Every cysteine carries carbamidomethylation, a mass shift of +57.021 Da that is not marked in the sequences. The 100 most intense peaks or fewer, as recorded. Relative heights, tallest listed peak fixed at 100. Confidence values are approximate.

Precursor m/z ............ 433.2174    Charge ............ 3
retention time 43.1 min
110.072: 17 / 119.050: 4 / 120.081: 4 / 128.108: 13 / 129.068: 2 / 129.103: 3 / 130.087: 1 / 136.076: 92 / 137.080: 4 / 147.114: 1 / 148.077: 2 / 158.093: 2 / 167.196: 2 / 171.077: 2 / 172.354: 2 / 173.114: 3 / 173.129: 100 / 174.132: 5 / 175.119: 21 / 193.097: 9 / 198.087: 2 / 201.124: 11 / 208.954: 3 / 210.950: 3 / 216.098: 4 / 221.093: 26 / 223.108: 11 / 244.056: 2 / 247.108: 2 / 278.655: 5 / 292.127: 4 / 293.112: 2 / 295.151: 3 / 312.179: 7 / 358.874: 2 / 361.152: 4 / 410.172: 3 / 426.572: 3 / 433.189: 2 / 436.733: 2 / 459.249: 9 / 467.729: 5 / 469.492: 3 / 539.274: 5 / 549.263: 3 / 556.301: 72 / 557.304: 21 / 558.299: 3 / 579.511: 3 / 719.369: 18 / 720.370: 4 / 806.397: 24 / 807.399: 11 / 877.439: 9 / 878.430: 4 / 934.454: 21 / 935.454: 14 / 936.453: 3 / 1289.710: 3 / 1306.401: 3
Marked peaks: 175.119 is y1 | 312.179 is y2 | 459.249 is y3 | 556.301 is y4 | 278.655 is y4^2+ | 719.369 is y5 | 806.397 is y6 | 877.439 is y7 | 934.454 is y8 | 467.729 is y8^2+ | 549.263 is y9^2+ | 201.124 is b2 | 158.093 is y1-17 | 295.151 is y2-17 | 148.077 is y2-17^2+ | 539.274 is y4-17 | 173.129 is a2 | 129.068 is GA internal | 193.097 is YG-28 internal | 198.087 is GAS-18 internal | 216.098 is GAS internal | 221.093 is YG internal | 292.127 is YGA internal | 110.072 is imm. H | 120.081 is imm. F | 136.076 is imm. Y | 137.080 is imm. Y isotope | 174.132 is a2 isotope | 557.304 is y4 isotope | 720.370 is y5 isotope | 807.399 is y6 isotope | 935.454 is y8 isotope | 936.453 is y8 2nd isotope
Plausible peptides:
#1 SIYGASYPFHR, probability 99%
Mods: none
Molecular formula: C61H84N16O16
Monoisotopic mass: 1296.6251 Da
Error: +4.0 ppm
Matched intensity: 86%
Source protein: Homeobox protein MSX-2 (MSX2, P35548)
Residues: 234-244
Protein's organism: Homo sapiens
Observed mass: 1296.630 Da
Order taken from the database: S1-I2

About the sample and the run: Sample organism: Homo sapiens. Fragmentation was carried out by HCD.